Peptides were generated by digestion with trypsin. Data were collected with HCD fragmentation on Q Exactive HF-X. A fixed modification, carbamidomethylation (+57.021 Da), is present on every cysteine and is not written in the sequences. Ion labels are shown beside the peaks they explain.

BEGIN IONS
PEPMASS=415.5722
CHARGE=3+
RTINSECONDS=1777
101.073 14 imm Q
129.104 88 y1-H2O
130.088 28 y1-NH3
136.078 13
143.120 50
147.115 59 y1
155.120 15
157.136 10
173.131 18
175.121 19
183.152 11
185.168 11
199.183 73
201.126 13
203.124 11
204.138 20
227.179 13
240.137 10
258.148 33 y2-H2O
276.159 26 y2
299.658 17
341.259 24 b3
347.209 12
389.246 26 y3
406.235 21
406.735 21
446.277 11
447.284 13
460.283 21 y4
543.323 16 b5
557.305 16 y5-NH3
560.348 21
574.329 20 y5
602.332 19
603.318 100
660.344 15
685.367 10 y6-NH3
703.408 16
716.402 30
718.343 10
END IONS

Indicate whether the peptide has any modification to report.
No, none to report.

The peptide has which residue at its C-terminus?
Lysine, i.e. K.

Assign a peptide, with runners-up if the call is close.
KLVSDQNALEK
Probability: 0.99
Alternative assignments: nothing close

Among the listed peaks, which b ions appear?
b3 and b5.

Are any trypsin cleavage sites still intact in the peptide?
Cleavage did not occur after K1; the total is 1.